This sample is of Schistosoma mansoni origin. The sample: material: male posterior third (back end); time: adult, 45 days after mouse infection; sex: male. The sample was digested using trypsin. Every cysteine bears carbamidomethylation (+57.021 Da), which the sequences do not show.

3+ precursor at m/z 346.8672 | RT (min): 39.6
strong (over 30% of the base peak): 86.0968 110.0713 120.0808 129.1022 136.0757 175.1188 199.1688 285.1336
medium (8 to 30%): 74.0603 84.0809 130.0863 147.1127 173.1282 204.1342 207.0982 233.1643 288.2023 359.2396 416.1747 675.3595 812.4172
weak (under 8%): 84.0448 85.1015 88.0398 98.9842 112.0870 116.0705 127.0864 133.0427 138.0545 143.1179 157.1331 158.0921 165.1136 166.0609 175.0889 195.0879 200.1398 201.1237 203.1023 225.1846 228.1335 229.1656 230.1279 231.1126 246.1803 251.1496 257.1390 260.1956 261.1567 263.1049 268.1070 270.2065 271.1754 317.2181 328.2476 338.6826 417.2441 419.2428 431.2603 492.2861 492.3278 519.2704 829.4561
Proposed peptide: LLHGVCALR, probability 0.99
Mods: only the fixed ones
Chemical formula: C45H79N15O11S
Monoisotopic mass: 1037.5804 Da
Intensity explained: 29%
Cleavages seen: 6 of 8
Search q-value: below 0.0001
Measured neutral mass: 1037.580 Da
Matched peaks: y1 = 175.1188 | y2 = 288.2023 | y3 = 359.2396 | y4 = 519.2704 | y6 = 675.3595 | y7 = 812.4172 | y1-17 = 158.0921 | y2-17 = 271.1754 | Imm-L/I = 86.0968 | Imm-H = 110.0713 | Imm-R-17 = 112.0870 | Imm-C(cam) = 133.0427